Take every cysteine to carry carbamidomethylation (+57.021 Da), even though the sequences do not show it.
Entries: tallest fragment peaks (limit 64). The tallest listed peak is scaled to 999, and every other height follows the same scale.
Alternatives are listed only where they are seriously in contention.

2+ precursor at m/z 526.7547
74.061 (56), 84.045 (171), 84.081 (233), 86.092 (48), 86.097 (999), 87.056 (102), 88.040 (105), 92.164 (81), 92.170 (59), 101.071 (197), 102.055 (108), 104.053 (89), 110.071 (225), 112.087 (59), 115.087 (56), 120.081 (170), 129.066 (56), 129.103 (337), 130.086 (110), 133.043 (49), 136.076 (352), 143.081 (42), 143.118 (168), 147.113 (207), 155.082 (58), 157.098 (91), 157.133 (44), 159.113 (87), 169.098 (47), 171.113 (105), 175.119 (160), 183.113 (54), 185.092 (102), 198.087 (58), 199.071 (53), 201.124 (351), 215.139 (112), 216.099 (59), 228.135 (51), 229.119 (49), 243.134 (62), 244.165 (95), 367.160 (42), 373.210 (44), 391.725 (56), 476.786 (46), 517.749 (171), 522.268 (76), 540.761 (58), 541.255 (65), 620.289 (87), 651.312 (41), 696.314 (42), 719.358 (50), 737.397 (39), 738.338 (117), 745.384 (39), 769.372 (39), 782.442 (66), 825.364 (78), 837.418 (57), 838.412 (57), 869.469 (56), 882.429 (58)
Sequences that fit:
- QSVSEFAER - confident, 99%
Elemental formula: C44H69N13O17; Calculated monoisotopic mass: 1051.4934 Da; Precursor mass error: +1.3 ppm; Backbone bonds with an ion: 5 of 8; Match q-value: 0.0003; Precursor neutral mass: 1051.495 Da; Residues whose order the peaks leave open: Q1-S2, F6-E8
Peak labels: 175.119 is y1, 522.268 is y4, 651.312 is y5, 738.338 is y6, 837.418 is y7, 216.099 is b2, 198.087 is b2-H2O, 199.071 is b2-NH3, 101.071 is a1, 517.749 is parent-H2O^2+, 84.045 is immonium E-H2O, 102.055 is immonium E, 112.087 is immonium R-NH3, 120.081 is immonium F

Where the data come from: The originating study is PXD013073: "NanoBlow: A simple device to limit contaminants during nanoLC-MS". The sample analysed here came from Mus musculus. The sample: material: brain tryptic digest; dose: 100 ng peptide injected. Digestion enzyme: trypsin. Instrument: Q Exactive, HCD.